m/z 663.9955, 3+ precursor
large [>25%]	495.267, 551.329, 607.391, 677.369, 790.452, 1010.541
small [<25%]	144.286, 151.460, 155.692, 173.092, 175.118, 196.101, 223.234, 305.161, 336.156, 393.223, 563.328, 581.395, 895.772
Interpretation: TAYLMDDVAGYINGIAFR [highly likely, 90%]
Modifications: none
Monoisotopic mass: 1988.9666 Da
Mass error: -1.0 ppm
Intensity explained: 46%
From protein: Putative phosphate transport regulator (NVIE_0472, A0A060HGD1)
Organism: Nitrososphaera viennensis
Fragment assignments:
175.118: y1
393.223: y3
563.328: y5
677.369: y6
790.452: y7
1010.541: y9
173.092: b2
336.156: b3
305.161: y2-NH3

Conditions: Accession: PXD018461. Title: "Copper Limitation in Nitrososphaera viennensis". This one is from Nitrososphaera viennensis EN76. The sample: strain: EN76; material: cells; treatment: copper limitation (TETA chelator); time: 13 days; extract: TRIzol protein extract. Cleavage enzyme: trypsin. The experiment used Q Exactive Plus as its mass spectrometer. Fragments with a clear isotope pattern were recalculated as singly charged ions.